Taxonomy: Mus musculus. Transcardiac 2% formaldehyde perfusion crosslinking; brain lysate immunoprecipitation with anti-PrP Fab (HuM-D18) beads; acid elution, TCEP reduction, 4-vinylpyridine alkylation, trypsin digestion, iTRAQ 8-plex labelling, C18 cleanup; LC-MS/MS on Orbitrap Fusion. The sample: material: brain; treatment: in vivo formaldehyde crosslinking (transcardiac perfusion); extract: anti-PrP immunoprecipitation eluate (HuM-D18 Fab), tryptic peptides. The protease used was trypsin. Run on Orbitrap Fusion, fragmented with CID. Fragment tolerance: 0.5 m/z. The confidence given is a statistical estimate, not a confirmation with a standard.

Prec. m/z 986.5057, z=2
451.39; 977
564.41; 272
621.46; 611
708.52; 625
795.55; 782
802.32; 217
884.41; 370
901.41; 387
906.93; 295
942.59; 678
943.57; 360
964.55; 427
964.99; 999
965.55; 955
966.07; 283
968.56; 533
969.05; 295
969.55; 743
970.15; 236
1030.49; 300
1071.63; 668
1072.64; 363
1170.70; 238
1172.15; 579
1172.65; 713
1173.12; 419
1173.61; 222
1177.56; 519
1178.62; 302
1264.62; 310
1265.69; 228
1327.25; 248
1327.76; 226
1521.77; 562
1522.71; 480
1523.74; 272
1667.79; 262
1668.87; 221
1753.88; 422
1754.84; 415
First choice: NVQAEEMVEFSSGLK(itraq8)
Estimated probability: 99%
Mods: an iTRAQ 8-plex tag on K15
Theoretical neutral mass: 1970.9926 Da
Error: +2.2 ppm
Bond coverage: 8 of 14
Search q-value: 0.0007
Protein's organism: Mus musculus
Precursor neutral mass: 1970.997 Da
Stretches of unproven order: N1-M7
Peak identities: y1 = 451.39; y2 = 564.41; y3 = 621.46; y4 = 708.52; y5 = 795.55; b7 = 802.32; b8-NH3 = 884.41; b8 = 901.41; y6 = 942.59; y6 M+1 = 943.57; b9 = 1030.49; y7 = 1071.63; y7 M+1 = 1072.64; y8 = 1170.70; b10 = 1177.56; b10 M+1 = 1178.62; b11 = 1264.62; b11 M+1 = 1265.69; b14 = 1521.77; b14 M+1 = 1522.71